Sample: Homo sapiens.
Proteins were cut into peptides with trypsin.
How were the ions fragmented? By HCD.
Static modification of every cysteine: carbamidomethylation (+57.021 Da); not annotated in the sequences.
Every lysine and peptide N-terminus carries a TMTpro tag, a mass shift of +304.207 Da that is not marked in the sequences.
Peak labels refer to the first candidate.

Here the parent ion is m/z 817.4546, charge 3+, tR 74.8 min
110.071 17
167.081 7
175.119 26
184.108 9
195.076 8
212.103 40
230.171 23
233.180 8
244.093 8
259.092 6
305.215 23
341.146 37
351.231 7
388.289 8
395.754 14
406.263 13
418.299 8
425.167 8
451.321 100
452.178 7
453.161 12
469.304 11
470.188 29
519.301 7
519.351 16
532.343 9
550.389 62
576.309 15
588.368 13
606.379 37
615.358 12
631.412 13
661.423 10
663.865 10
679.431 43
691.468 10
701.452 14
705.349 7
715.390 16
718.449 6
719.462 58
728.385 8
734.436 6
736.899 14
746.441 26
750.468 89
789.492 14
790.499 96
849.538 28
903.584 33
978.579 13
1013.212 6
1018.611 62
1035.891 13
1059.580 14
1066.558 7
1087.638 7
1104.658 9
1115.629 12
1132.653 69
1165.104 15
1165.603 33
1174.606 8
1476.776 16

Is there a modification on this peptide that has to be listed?
No.

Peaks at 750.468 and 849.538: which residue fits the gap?
The gap equals 99.070 and corresponds to valine (V), which has a residue mass of 99.068.

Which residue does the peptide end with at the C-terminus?
That is lysine (K).

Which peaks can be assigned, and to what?
184.108 [int. NP-CO]; 212.103 [int. NP]; 244.093 [int. NE]; 259.092 [int. EE]; 305.215 [tag ion]; 341.146 [int. PNE]; 406.263 [b1]; 451.321 [y1]; 470.188 [int. PNEE]; 519.351 [b2]; 550.389 [y2]; 588.368 [b3-H2O]; 606.379 [b3]; 661.423 [y3-H2O]; 679.431 [y3]; 691.468 [a4]; 701.452 [b4-H2O]; 719.462 [b4]; 750.468 [y4]; 790.499 [b5]; 849.538 [y5]; 903.584 [b6]; 978.579 [y6]; 1018.611 [b7]; 1104.658 [a8]; 1115.629 [b8-NH3]; 1132.653 [b8]

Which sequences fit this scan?
1. TLSLALDNPNEEVAEVK, 90%

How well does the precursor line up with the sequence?
Expected m/z 817.4593; deviation -5.8 ppm.